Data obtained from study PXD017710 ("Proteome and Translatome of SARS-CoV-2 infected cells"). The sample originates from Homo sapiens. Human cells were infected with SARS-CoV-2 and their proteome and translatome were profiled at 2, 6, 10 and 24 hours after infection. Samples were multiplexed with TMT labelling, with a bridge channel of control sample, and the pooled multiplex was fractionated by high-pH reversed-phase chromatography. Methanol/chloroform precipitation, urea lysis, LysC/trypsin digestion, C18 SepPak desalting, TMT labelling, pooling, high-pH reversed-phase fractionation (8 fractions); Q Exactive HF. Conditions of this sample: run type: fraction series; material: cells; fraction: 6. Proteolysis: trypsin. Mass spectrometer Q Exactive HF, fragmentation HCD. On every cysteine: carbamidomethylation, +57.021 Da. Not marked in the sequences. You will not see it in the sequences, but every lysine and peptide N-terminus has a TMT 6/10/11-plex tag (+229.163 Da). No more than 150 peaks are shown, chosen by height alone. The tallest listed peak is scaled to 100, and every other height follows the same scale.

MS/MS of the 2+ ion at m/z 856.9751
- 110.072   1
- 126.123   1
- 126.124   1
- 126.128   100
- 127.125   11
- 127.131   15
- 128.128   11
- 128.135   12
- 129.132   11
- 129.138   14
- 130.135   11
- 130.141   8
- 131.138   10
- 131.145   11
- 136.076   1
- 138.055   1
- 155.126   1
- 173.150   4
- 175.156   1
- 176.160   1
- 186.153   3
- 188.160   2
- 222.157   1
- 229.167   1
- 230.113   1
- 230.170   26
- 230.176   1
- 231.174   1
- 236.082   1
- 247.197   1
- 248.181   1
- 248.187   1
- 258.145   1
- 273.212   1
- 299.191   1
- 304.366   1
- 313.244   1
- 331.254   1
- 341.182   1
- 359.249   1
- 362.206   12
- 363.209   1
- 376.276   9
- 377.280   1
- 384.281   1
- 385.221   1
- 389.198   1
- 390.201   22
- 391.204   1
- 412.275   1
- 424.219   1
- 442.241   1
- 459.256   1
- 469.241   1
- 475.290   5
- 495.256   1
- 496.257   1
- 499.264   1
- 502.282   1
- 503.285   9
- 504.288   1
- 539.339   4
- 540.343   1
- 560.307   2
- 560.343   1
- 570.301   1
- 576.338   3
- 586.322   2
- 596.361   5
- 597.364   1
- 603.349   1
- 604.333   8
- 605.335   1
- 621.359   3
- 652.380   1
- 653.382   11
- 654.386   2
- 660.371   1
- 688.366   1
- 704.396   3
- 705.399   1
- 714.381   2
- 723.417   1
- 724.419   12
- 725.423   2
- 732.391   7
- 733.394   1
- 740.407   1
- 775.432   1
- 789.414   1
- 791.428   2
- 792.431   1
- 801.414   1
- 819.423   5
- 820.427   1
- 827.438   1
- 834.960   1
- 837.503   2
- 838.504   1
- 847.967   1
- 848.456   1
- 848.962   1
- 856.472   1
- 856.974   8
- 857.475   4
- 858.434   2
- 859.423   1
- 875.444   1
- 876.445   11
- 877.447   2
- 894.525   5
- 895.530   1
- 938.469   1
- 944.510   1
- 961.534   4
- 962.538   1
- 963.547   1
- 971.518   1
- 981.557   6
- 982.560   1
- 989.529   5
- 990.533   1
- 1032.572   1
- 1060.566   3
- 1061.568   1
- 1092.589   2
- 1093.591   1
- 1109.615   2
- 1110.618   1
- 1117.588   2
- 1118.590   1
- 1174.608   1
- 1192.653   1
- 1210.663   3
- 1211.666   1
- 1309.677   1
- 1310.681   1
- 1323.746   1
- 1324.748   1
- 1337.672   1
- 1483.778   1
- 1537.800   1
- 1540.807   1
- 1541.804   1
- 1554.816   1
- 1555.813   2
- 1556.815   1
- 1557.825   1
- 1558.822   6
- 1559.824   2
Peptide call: CLTQSGIAGGYK
Est. probability: 99%
Modifications: only the fixed ones
Theoretical neutral mass: 1711.9333 Da
Error: +1.4 ppm
Explained intensity: 88%
Bond coverage: 11 of 11
Protein match: Sorcin (SRI, P30626)
Residues: 57-68
Organism: Homo sapiens
Measured neutral mass: 1711.936 Da
Stretches of unproven order: none
Assigned peaks: 126.13 = reporter | 230.17 = whole tag | 390.20 = b1 | 127.13 = reporter | 129.14 = reporter | 128.14 = reporter | 724.42 = y5 | 362.21 = a1 | 127.13 = reporter | 130.14 = reporter | 129.13 = reporter | 128.13 = reporter | 653.38 = y4 | 876.45 = b6 | 131.15 = reporter | 131.14 = reporter | 376.28 = y1 | 503.29 = b2 | 130.14 = reporter | 856.97 = p^2 | 604.33 = b3 | 732.39 = b4 | 981.56 = y8 | 989.53 = b7 | 475.29 = a2 | 894.53 = y7 | 819.42 = b5 | 596.36 = y3 | 961.53 = a7 | 539.34 = y2 | 857.48 = p^2 13C | 1060.57 = b8 | 1210.66 = y10 | 704.40 = a4 | 576.34 = a3 | 654.39 = y4 13C | 725.42 = y5 13C | 837.50 = y6 | 1109.62 = y9 | 791.43 = a5 | 714.38 = b4-H2O | 586.32 = b3-H2O | 877.45 = b6 13C | 1117.59 = b9 | 1092.59 = y9-NH3 | 1174.61 = b10 | 848.46 = p-NH3^2 | 982.56 = y8 13C | 990.53 = b7 13C | 962.54 = a7 13C | 801.41 = b5-H2O | 391.20 = b1 13C | 1323.75 = y11 | 136.08 = imm. Y | 895.53 = y7 13C | 733.39 = b4 13C | 231.17 = whole tag 13C | 1211.67 = y10 13C | 847.97 = p-H2O^2 | 605.34 = b3 13C | 230.11 = int(TQ) | 1324.75 = y11 13C | 504.29 = b2 13C | 126.12 = reporter | 1309.68 = a11 | 1337.67 = b11 | 963.55 = a7 13C2 | 1110.62 = y9 13C | 377.28 = y1 13C | 848.96 = p-NH3^2 13C | 820.43 = b5 13C | 1093.59 = y9-NH3 13C | 1061.57 = b8 13C | 126.12 = reporter | 363.21 = a1 13C | 597.36 = y3 13C | 540.34 = y2 13C | 838.50 = y6 13C | 1192.65 = y10-H2O | 792.43 = a5 13C | 359.25 = y1-NH3 | 1118.59 = b9 13C | 1032.57 = a8 | 258.15 = int(SGI) | 859.42 = b6-NH3 | 971.52 = b7-H2O | 1310.68 = a11 13C | 705.40 = a4 13C